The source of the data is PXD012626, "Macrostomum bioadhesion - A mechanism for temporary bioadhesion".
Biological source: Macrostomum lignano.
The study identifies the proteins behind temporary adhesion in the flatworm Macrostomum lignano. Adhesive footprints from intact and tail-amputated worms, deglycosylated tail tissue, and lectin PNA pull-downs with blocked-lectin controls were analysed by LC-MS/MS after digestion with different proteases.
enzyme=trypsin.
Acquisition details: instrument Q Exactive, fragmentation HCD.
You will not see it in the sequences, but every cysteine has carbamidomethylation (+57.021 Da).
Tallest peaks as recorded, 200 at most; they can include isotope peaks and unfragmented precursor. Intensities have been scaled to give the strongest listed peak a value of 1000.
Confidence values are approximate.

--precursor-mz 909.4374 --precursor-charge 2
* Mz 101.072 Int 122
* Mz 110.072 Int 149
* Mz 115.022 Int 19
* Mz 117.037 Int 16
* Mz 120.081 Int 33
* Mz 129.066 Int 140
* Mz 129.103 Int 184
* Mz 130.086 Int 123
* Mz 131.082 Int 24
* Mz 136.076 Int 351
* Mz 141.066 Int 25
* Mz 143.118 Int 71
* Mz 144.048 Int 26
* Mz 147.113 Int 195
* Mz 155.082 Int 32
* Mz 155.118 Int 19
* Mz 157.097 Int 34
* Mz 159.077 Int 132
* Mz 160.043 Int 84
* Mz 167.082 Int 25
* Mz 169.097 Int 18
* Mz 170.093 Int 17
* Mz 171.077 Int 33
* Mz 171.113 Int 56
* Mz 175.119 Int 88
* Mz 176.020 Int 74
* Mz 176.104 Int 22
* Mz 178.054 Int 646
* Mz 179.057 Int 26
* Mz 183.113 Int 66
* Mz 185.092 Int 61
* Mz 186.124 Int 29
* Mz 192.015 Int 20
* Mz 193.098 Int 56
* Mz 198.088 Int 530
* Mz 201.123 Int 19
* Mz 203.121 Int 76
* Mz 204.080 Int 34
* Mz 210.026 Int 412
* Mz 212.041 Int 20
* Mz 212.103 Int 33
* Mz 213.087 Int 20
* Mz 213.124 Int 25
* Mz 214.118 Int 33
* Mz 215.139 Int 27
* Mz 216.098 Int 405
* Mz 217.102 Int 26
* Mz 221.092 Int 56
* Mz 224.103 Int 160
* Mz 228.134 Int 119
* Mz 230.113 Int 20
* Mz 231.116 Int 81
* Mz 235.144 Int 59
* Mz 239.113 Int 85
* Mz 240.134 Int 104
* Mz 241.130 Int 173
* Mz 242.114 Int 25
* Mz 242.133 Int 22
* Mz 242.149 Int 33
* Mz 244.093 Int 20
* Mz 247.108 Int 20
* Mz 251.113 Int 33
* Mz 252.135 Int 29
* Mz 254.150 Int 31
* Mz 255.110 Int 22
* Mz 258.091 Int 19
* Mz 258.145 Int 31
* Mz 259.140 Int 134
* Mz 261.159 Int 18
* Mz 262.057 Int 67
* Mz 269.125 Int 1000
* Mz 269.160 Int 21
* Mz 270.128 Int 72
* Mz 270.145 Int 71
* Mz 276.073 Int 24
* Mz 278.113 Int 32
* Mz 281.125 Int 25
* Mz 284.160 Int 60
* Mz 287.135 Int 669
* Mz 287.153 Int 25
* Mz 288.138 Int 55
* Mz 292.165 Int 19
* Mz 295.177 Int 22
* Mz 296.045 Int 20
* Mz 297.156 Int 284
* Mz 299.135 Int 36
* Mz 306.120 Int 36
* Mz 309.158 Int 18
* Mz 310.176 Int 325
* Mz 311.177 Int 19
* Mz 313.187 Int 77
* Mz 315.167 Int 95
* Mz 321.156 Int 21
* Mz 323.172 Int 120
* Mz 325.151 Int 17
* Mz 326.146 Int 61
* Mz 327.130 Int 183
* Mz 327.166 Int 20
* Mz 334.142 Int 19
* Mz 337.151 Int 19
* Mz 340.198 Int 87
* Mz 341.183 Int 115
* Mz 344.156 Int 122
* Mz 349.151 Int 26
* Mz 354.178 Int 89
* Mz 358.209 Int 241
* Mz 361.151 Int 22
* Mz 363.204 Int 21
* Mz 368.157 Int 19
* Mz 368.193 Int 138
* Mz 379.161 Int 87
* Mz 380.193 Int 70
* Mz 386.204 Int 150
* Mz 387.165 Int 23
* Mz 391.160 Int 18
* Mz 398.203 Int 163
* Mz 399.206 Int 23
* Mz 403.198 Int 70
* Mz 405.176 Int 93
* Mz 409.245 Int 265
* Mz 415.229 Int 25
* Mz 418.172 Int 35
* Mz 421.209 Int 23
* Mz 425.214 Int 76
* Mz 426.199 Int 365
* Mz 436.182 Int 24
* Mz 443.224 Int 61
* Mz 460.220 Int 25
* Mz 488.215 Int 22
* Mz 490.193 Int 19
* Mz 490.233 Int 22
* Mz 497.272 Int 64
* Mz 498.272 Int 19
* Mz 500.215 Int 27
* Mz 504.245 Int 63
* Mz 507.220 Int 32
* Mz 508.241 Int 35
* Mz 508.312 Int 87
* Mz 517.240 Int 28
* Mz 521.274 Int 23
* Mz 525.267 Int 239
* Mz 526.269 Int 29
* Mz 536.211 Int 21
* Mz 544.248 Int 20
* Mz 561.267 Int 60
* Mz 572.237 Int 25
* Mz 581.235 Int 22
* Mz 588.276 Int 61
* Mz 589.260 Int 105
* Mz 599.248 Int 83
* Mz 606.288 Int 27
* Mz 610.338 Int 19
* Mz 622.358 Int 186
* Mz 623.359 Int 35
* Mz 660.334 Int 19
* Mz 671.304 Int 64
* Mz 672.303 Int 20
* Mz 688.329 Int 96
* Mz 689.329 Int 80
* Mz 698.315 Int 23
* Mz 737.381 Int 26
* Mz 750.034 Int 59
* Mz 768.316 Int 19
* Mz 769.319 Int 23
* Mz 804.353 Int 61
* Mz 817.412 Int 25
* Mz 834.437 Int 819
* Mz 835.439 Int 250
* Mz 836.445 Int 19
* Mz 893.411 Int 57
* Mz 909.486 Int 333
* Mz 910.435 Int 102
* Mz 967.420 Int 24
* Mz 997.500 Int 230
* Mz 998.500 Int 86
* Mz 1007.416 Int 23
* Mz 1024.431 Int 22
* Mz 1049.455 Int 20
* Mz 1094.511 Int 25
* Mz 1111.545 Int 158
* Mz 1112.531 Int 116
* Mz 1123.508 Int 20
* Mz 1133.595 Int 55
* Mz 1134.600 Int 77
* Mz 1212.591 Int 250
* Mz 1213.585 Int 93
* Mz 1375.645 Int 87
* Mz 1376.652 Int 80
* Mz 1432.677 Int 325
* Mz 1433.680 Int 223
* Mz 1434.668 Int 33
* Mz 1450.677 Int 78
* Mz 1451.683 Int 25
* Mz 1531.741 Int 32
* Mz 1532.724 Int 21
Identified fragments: 101.072 = a2, 129.066 = b2, 129.103 = y1-H2O, 130.086 = y1-NH3, 131.082 = internal AS-CO, 136.076 = Imm-Y, 141.066 = internal AS-H2O, 143.118 = internal AV-CO, 147.113 = y1, 157.097 = internal VG, 159.077 = internal AS, 171.113 = internal AV, 185.092 = internal PD-CO, 186.124 = internal NV-CO, 193.098 = internal GY-CO, 198.088 = b3-H2O, 212.103 = internal ASA-H2O, 213.087 = internal PD, 214.118 = internal NV, 216.098 = b3, 217.102 = b3 isotope, 221.092 = internal GY, 228.134 = internal AVG, 230.113 = internal ASA, 240.134 = internal SAV-H2O, 258.145 = internal SAV, 259.140 = a4, 269.125 = b4-H2O, 270.128 = b4-H2O isotope, 278.113 = internal NY, 287.135 = b4, 288.138 = b4 isotope, 292.165 = y2-H2O, 310.176 = y2, 311.177 = y2 isotope, 313.187 = internal NVV, 315.167 = internal SAVG, 327.130 = internal PDN, 358.209 = a5, 361.151 = internal YTN-H2O, 368.193 = b5-H2O, 379.161 = internal YTN, 386.204 = b5, 409.245 = y3, 415.229 = a6, 421.209 = internal VGYT, 425.214 = b6-H2O, 426.199 = internal PDNV, 436.182 = internal GYTN, 443.224 = b6, 490.193 = internal NYPD, 508.312 = y4, 525.267 = internal PDNVV, 526.269 = internal PDNVV isotope, 588.276 = b7-H2O, 606.288 = b7, 622.358 = y5, 623.359 = y5 isotope, 688.329 = y11++, 737.381 = y6, 804.353 = b9-NH3, 817.412 = y7-NH3, 834.437 = y7, 835.439 = y7 isotope, 836.445 = y7 2nd isotope, 967.420 = b10-NH3, 997.500 = y8, 998.500 = y8 isotope, 1094.511 = y9-NH3, 1111.545 = y9, 1212.591 = y10, 1213.585 = y10 isotope, 1375.645 = y11, 1376.652 = y11 isotope, 1432.677 = y12, 1433.680 = y12 isotope, 1531.741 = y13
Peptide matches:
  GASAVGYTNYPDNVVYK - 0.99
Calculated monoisotopic mass: 1816.8632 Da
Bonds covered: 15 of 16
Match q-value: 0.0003
Measured neutral mass: 1816.860 Da
Order not shown by the fragments: G1-A2